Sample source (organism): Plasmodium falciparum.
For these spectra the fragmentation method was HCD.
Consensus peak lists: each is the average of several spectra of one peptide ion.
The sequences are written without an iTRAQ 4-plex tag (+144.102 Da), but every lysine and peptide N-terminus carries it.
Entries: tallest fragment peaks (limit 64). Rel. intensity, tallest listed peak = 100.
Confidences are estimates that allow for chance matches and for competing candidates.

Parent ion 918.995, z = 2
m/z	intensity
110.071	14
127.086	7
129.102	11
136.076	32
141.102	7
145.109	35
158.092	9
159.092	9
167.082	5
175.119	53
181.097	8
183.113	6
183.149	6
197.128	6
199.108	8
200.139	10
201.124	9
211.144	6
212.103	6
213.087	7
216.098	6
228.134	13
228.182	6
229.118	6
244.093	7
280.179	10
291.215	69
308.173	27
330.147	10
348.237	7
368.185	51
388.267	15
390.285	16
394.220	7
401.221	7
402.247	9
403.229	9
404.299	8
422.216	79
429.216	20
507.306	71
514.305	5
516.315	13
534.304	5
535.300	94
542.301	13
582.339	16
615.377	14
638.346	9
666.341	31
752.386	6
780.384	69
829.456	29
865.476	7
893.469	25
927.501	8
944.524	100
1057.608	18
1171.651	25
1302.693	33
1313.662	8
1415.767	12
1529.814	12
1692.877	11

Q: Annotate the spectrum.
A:
136.076 → Y immonium
145.109 → whole tag
158.092 → y1-NH3
175.119 → y1
181.097 → int PT-H2O
183.149 → int IP-CO
199.108 → int PT
200.139 → int NI-CO
201.124 → int LD-CO
211.144 → int IP
228.134 → int NI
229.118 → int LD
280.179 → a1
308.173 → b1
330.147 → int PTM
394.220 → a2
403.229 → y3
422.216 → b2
429.216 → int PTMV
507.306 → a3
516.315 → y4
535.300 → b3
542.301 → int PTMVL
615.377 → y5
638.346 → a4
666.341 → b4
752.386 → a5
780.384 → b5
829.456 → y7-H2O
865.476 → a6
893.469 → b6
927.501 → y8-NH3
944.524 → y8
1057.608 → y9
1171.651 → y10
1302.693 → y11
1415.767 → y12
1529.814 → y13

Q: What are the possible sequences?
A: YNIMNIPTMVLLDR - 0.99

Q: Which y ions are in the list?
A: y1, y3, y4, y5, y8, y9, y10, y11, y12 and y13.

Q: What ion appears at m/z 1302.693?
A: The ion y11 accounts for m/z 1302.693: the last 11 residues (MNIPTMVLLDR), charge 1+.